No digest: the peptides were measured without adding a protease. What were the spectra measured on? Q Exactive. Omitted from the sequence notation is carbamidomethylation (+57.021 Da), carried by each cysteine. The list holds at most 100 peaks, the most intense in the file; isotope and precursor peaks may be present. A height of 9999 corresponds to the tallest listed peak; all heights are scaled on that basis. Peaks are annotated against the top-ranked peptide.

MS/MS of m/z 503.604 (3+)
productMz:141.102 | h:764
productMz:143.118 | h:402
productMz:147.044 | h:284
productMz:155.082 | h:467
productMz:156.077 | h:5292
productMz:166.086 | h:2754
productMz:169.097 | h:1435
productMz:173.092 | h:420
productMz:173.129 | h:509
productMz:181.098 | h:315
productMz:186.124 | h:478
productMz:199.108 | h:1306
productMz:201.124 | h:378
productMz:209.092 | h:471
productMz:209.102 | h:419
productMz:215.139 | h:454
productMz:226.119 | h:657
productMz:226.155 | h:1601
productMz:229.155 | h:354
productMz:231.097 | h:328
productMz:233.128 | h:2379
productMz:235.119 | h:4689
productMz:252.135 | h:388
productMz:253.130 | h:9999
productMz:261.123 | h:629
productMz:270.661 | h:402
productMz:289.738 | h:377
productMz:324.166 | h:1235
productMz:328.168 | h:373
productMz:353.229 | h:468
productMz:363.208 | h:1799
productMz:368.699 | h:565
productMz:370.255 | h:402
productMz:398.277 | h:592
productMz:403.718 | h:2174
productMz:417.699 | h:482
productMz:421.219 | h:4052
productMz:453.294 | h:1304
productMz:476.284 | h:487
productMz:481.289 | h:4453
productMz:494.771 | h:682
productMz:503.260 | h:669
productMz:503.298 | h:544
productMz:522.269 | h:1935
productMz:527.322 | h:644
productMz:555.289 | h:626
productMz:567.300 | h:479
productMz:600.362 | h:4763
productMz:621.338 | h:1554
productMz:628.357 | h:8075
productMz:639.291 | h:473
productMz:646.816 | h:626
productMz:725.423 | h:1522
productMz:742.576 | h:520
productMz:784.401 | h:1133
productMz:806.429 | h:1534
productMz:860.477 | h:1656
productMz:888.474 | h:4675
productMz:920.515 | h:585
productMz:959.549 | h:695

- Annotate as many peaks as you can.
  156.077 -> y1+ +H, 253.130 -> y2+ +P, 324.166 -> y3+ +A, 421.219 -> y4+ +P, 522.269 -> y5+ +T, 621.338 -> y6+ +V, 784.401 -> y7+ +Y, 353.229 -> b3+ +RPV, 481.289 -> b4+ +Q, 628.357 -> b5+ +F, 363.208 -> b6++ +P, 888.474 -> b7+ +Y, 235.119 -> y2-H2O+, 453.294 -> a4+, 600.362 -> a5+, 860.477 -> a7+, 141.102 -> internal PA-CO, 169.097 -> internal PA, 173.129 -> internal VT-CO, 181.098 -> internal TP-H2O, 199.108 -> internal TP, 201.124 -> internal VT, 233.128 -> internal PY-CO, 261.123 -> internal PY

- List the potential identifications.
  RPVQFPYVTPAPH, probability 99%

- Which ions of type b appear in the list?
  b3, b4, b5, b6 and b7.

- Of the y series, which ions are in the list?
  y1, y2, y3, y4, y5, y6 and y7.

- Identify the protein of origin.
  E3 ubiquitin-protein ligase MGRN1 (Mgrn1, Q9D074, Mus musculus), residues 66 to 78.